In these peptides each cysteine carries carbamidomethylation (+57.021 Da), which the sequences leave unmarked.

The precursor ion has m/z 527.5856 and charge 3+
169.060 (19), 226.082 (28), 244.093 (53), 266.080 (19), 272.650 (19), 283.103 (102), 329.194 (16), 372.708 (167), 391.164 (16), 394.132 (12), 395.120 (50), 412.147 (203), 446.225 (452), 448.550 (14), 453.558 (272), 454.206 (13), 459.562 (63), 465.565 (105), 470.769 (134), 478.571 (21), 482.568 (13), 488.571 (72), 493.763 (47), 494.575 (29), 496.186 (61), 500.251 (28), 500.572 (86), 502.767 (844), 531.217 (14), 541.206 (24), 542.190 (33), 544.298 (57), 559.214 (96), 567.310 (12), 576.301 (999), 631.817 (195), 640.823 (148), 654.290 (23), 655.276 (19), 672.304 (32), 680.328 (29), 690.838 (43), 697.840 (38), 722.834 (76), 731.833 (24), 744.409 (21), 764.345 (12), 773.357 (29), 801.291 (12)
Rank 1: EGNEFLM(ox)SILHM(ox)K - 98%
Modified residues: oxidation on M7 and oxidation on M12; Molecular formula: C68H109N17O22S2; Mass error: -1.6 ppm; Share of listed intensity explained: 76%; Protein: High molecular weight rhoptry protein 2 (RhopH2, C0H571); Residues: 90-102; Species: Plasmodium falciparum; Precursor neutral mass: 1579.735 Da; Stretches of unproven order: E1-G2, L10-K13
Peak annotations:
y_4++	272.65
y_5++	329.19
y_6	744.41
y_6++	372.71
y_7++	446.23
y_8++	502.77
y_9++	576.30
y_10++	640.82
y_11++	697.84
y_11+++	465.57
y_8-CH4SO++	470.77
y_8-H2O++	493.76
y_10-H2O++	631.82
b_2-H2O	169.06
b_3-H2O	283.10
b_4-H2O	412.15
b_5-H2O	559.21
b_6-H2O	672.30
NE-H2O internal	226.08
NE internal	244.09
NEF internal	391.16

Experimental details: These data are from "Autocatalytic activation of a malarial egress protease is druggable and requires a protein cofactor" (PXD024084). The sample is from Plasmodium falciparum 3D7. Recorded for this sample: material: schizonts (in human erythrocytes); extract: anti-HA immunoprecipitate, SDS-PAGE gel band; fraction: gel band B. Proteolytic enzyme: trypsin. Which instrument and fragmentation? Orbitrap Fusion Lumos and CID.